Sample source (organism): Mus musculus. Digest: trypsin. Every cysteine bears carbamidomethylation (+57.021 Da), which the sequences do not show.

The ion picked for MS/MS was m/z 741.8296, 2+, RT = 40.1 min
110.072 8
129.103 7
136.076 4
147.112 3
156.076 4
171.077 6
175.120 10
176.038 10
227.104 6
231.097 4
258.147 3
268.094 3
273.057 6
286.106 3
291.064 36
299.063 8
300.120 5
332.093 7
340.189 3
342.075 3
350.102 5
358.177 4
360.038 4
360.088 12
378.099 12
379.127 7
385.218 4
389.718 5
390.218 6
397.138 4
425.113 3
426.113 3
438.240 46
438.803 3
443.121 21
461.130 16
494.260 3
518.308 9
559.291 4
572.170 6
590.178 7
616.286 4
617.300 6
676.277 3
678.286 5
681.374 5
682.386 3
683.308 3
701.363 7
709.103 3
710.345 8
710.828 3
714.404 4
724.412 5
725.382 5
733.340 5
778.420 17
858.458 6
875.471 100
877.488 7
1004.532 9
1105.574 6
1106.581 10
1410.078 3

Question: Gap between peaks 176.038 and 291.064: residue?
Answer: They sit 115.026 apart, and that matches aspartate (D) (residue mass 115.027).

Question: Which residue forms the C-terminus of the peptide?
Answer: Arginine (R).

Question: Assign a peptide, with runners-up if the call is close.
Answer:
* (+27.99)-M(+15.99)DSTEPPYSQKR [0.90]

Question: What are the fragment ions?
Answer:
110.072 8 unknown
129.103 7 unknown
136.076 4 immonium Y
147.112 3 unknown
156.076 4 unknown
171.077 6 unknown
175.120 10 y1
176.038 10 b1
227.104 6 EP internal
231.097 4 TE internal
258.147 3 unknown
268.094 3 unknown
273.057 6 b2-H2O
286.106 3 unknown
291.064 36 b2
299.063 8 unknown
300.120 5 unknown
332.093 7 unknown
340.189 3 unknown
342.075 3 unknown
350.102 5 a3
358.177 4 PPY internal
360.038 4 unknown
360.088 12 b3-H2O
378.099 12 b3
379.127 7 unknown
385.218 4 unknown
389.718 5 y6^2
390.218 6 unknown
397.138 4 unknown
425.113 3 unknown
426.113 3 unknown
438.240 46 y7^2
438.803 3 unknown
443.121 21 unknown
461.130 16 b4-H2O
494.260 3 unknown
518.308 9 y4
559.291 4 unknown
572.170 6 unknown
590.178 7 b5-H2O
616.286 4 unknown
617.300 6 unknown
676.277 3 unknown
678.286 5 unknown
681.374 5 y5
682.386 3 unknown
683.308 3 unknown
701.363 7 PPYSQK internal
709.103 3 unknown
710.345 8 unknown
710.828 3 unknown
714.404 4 unknown
724.412 5 unknown
725.382 5 unknown
733.340 5 unknown
778.420 17 y6
858.458 6 y7-NH3
875.471 100 y7
877.488 7 unknown
1004.532 9 y8
1105.574 6 y9
1106.581 10 unknown
1410.078 3 unknown

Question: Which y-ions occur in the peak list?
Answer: y1, y4, y5, y6, y7, y8 and y9.

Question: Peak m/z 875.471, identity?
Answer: The peak at m/z 875.471 comes from y7, that is, the last 7 residues (PPYSQKR), charge 1+.

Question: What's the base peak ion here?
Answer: The signal at m/z 875.471 corresponds to y7, namely the last 7 residues (PPYSQKR), charge 1+.

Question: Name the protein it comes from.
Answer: Elongation factor 1-alpha 1 (Eef1a1, P10126), residues 155 to 166.